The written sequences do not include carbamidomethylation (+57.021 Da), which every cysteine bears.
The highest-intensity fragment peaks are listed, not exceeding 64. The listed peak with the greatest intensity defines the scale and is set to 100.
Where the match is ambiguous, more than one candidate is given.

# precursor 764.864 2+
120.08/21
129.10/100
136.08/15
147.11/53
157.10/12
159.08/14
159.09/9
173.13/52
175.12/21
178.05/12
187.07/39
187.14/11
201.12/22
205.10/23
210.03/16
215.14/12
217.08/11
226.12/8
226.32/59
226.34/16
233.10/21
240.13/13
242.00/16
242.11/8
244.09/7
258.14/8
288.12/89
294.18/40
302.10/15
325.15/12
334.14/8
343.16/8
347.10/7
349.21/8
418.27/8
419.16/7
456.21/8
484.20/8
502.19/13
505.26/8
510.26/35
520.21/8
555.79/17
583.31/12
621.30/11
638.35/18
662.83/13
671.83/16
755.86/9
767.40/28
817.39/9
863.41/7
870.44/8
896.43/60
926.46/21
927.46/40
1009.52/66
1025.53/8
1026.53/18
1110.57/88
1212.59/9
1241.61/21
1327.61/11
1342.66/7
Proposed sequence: ADTMTLEEKSEFK [99%]
Chemical formula: C65H105N15O25S
Calculated monoisotopic mass: 1527.7127 Da
Cleavages seen: 10 of 12
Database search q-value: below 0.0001
Precursor neutral mass: 1527.713 Da
Order not shown by the fragments: A1-D2, S10-E11
Annotation: 129.10 y(1)-18, 288.12 b(3), 1110.57 y(9), 1009.52 y(8), 896.43 y(7), 147.11 y(1), 294.18 y(2), 187.07 b(2), 510.26 y(4), 767.40 y(6), 205.10 internal-TM-28, 1241.61 y(10), 233.10 internal-TM, 120.08 imm(F), 638.35 y(5), 555.79 y(9)^2, 671.83 y(11)^2, 159.08 a(2), 502.19 b(5)-18, 240.13 internal-EK-18, 662.83 y(11)-18^2, 215.14 internal-TL, 217.08 internal-DT, 187.14 internal-TL-28, 621.30 y(10)^2, 755.86 prec-18^2, 505.26 y(8)^2, 258.14 internal-EK, 334.14 internal-TMT, 520.21 b(5), 419.16 b(4), 1342.66 y(11)
Probable second peptide in the scan: SLDGEVGTGQYATTK, charge 2, m/z 763.87; its peaks: 201.12 b(2), 349.21 y(3), 583.31 y(5), 926.46 y(9), 1025.53 y(10)

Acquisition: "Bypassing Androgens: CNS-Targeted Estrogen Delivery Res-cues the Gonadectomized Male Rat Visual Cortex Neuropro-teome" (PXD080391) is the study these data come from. The sample was obtained from Rattus norvegicus. Recorded for this sample: strain: Brown Norway; material: visual cortex. Digestion: trypsin. These spectra were measured on Orbitrap Exploris 480.